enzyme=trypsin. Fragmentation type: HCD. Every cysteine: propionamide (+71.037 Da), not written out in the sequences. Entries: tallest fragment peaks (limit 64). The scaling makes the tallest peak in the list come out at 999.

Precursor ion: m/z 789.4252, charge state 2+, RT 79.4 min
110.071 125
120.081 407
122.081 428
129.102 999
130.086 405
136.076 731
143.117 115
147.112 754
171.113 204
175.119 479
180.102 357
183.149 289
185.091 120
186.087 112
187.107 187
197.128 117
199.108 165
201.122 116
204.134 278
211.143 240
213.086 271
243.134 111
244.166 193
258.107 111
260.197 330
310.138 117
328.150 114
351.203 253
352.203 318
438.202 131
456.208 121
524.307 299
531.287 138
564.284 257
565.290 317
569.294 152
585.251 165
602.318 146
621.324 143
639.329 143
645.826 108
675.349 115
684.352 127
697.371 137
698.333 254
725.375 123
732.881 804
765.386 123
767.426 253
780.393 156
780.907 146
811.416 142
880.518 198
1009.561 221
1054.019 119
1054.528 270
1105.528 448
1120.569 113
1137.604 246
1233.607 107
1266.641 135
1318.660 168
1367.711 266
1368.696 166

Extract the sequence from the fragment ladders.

A neutral mass of 1576.836 Da follows from the precursor at m/z 789.4252 with charge 2+.

y ladder from the C-terminus, baseline water + proton = 19.018:
y1 147.112: +128.094 = K
y2 260.197: +113.085 = L/I
y4 524.307: +264.110 = a gap consistent with T + Y
y5 639.329: +115.022 = D
y6 767.426: +128.097 = K
y7 880.518: +113.092 = L/I
y8 1009.561: +129.043 = E
y9 1137.604: +128.043 = Q
y10 1266.641: +129.037 = E
End of the y ladder to MH+: 311.20 = a gap (residues unknown)

b ladder, read from the N-terminal end, beginning with a proton (1.007):
b2 211.143: +210.136 = a gap consistent with L/I + P
b ion 569.294: +358.151 = a gap (residues unknown)
b ion 698.333: +129.039 = E
b ion 811.416: +113.083 = L/I
b ion 1054.528: +243.112 = a gap consistent with D + K, or G + W

b 211.143 plus y 1266.641 differs from the neutral mass plus two protons by 101.07 = T

That gives [210.136]TEQELKD[264.110]LK; these steps do not settle the rest. Each L may be isoleucine.

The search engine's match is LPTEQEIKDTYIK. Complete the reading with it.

- LP: calculated 210.137, observed 210.136
- TY: calculated 264.111, observed 264.110
The peptide's calculated mass is 1576.835 Da.

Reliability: high, 99%
What each peak is: y1-H2O (129.102); y1-NH3 (130.086); immonium Y (136.076); y1 (147.112); internal PT-CO (171.113); a2 (183.149); internal PT (199.108); b2 (211.143); internal EI (243.134); internal EQ (258.107); y2 (260.197); internal PTE-H2O (310.138); internal PTE (328.150); internal PTEQ (456.208); y4 (524.307); b5 (569.294); internal PTEQE (585.251); y5-H2O (621.324); y5 (639.329); y11-H2O++ (675.349); y11++ (684.352); b6 (698.333); y12++ (732.881); y6 (767.426); precursor-NH3++ (780.907); b7 (811.416); y7 (880.518); y8 (1009.561); b9 (1054.528); y9-NH3 (1120.569); y9 (1137.604); y10 (1266.641); b11 (1318.660); y11 (1367.711)